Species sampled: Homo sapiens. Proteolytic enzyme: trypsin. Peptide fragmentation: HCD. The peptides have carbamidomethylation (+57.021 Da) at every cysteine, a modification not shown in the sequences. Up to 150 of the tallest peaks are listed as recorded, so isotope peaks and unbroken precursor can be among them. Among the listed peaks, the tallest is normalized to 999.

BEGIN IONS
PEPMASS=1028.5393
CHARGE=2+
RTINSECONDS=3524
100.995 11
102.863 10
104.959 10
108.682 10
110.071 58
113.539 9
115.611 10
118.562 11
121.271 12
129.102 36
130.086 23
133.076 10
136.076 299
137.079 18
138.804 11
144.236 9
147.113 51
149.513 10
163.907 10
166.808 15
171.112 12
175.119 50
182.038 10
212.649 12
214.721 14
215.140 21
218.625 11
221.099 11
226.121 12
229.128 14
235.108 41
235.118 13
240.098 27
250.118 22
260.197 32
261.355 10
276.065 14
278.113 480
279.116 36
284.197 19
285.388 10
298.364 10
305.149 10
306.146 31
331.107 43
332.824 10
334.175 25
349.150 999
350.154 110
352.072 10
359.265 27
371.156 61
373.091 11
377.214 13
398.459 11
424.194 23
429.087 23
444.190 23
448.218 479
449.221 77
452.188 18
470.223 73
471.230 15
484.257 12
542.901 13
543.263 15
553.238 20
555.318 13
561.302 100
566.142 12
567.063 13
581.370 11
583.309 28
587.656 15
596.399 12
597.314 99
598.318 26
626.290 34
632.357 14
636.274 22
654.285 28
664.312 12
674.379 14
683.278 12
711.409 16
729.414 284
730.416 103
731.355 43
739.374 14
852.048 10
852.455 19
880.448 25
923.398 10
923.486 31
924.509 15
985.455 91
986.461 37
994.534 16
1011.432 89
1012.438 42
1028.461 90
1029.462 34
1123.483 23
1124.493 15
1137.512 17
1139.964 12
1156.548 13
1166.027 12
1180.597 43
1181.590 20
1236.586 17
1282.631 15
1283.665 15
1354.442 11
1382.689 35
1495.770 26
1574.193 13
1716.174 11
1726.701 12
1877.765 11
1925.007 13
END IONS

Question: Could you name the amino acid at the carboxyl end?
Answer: That is lysine (K).

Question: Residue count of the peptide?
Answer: A total of 20 residues.

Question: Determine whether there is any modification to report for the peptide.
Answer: Yes. Mods: carbamylation on the N-terminus.

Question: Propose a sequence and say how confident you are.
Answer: [+43.0058]-AYAVILTTGEAGHPSADVLK - 99%

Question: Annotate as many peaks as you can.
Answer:
147.113 y1
260.197 y2
359.265 y3
632.357 y6
729.414 y7
923.486 y9
994.534 y10
1180.597 y12
1382.689 y14
1495.770 y15
278.113 b2
349.150 b3
448.218 b4
561.302 b5
129.102 y1-H2O
130.086 y1-NH3
711.409 y7-H2O
1925.007 y19-NH3
250.118 a2
171.112 internal AV
215.140 internal LT
235.108 internal YA
235.118 internal HP
284.197 internal AVI
334.175 internal YAV
371.156 internal PSAD
470.223 internal PSADV
583.309 internal PSADVL
110.071 Imm-H
136.076 Imm-Y
137.079 Imm-Y isotope
279.116 b2 isotope
350.154 b3 isotope
449.221 b4 isotope
471.230 internal PSADV isotope
730.416 y7 isotope
1181.590 y12 isotope